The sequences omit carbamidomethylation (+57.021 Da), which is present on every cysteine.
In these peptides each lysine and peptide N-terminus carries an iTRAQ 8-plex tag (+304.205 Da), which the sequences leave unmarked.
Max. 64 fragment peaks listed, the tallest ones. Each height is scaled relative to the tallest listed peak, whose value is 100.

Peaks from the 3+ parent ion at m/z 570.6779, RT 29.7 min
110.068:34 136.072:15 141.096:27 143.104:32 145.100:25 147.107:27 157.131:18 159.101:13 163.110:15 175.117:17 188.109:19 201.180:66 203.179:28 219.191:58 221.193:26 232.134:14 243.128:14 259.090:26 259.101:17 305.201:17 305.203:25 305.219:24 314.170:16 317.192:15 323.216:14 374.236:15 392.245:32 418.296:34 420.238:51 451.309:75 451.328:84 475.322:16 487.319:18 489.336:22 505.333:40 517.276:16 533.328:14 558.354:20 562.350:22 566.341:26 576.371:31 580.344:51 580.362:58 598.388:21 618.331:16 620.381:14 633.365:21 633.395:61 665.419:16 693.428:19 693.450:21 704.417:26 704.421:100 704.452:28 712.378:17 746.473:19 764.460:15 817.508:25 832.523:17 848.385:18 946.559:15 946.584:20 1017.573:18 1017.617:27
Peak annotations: y2 +EK 580.362; y3 +I 693.450; b1 +S 392.245; b2 +L 505.333; b3 +Q 633.395; b4 +A 704.421; b5 +L 817.508; b6 +E 946.559; b7 +A 1017.573; y2-H2O 562.350; y4-H2O 746.473; y4-NH3++ 374.236; b2-H2O 487.319; internal ALE 314.170
Top candidate: SLQALEAIEK
Assignment confidence: firm, 99%
Modified residues: only the fixed ones
Elemental formula: C62[13C]14H132N18[15N]2O23
Calculated mass: 1709.0185 Da
Intensity explained: 26%
Bonds covered: 8 of 9
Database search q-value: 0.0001
Source protein: Uncharacterized protein (Ahy_A01g004675, A0A445EWS6)
Precursor neutral mass: 1709.012 Da

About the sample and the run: The sample analysed here came from Arachis hypogaea. Proteomic identification and quantitation of peanut shells under different treatment conditions. Samples were iTRAQ-labelled, pooled into two multiplexed sets, and each set was separated into high-pH reversed-phase fractions analysed by LC-MS/MS. The sample was digested using trypsin. Spectra were acquired on TripleTOF 5600.